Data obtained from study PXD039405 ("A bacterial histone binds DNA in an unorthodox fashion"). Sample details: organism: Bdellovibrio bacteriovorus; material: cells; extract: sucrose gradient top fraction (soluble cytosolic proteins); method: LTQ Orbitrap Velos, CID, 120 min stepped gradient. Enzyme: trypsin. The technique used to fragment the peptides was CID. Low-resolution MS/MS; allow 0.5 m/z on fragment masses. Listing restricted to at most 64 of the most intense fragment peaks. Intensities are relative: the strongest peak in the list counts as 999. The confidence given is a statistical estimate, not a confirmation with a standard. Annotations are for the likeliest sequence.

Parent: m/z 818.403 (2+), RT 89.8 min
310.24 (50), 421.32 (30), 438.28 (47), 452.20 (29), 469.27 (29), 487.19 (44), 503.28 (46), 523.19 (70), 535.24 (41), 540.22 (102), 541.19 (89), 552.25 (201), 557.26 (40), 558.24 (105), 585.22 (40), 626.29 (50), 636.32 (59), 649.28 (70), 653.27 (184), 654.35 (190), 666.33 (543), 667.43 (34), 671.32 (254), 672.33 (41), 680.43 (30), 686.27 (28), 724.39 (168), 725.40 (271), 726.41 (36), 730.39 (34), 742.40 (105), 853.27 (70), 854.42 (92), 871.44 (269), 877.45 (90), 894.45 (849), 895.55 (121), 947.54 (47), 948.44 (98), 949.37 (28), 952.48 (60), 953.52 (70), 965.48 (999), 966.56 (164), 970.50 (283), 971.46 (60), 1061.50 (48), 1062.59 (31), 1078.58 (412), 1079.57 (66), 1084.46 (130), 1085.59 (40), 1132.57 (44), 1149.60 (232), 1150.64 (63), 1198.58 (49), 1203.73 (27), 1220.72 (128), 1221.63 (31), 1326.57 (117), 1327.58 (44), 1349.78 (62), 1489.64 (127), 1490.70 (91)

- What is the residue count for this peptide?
  It has 15 residues.

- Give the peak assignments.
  {"y2": 310.24, "y3": 438.28, "y4": 552.25, "y5": 666.33, "y7": 894.45, "y8": 965.48, "y9": 1078.58, "y10": 1149.60, "y11": 1220.72, "y12": 1349.78, "b5": 487.19, "b6": 558.24, "b7": 671.32, "b8": 742.40, "b9": 871.44, "b10": 970.50, "b11": 1084.46, "b12": 1198.58, "b13": 1326.57, "b14": 1489.64, "y4-NH3": 535.24, "y5-NH3": 649.28, "y7-NH3": 877.45, "y8-H2O": 947.54, "y8-NH3": 948.44, "y9-NH3": 1061.50, "y10-NH3": 1132.57, "b5-H2O": 469.27, "b6-H2O": 540.22, "b7-H2O": 653.27, "b7-NH3": 654.35, "b8-H2O": 724.39, "b8-NH3": 725.40, "b9-NH3": 854.42, "b10-H2O": 952.48, "b10-NH3": 953.52, "y5 isotope": 667.43, "b7 isotope": 672.33, "b8-NH3 isotope": 726.41, "y7 isotope": 895.55, "y8-NH3 isotope": 949.37, "y8 isotope": 966.56, "b10 isotope": 971.46, "y9-NH3 isotope": 1062.59, "y9 isotope": 1079.57, "b11 isotope": 1085.59, "y10 isotope": 1150.64, "y11 isotope": 1221.63, "b13 isotope": 1327.58, "b14 isotope": 1490.70}

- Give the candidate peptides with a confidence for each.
    NATEAALAEVNNQYK: confident, 99%

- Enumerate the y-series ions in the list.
  y2, y3, y4, y5, y7, y8, y9, y10, y11 and y12.

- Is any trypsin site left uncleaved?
  None present.

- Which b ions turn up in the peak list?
  b5, b6, b7, b8, b9, b10, b11, b12, b13 and b14.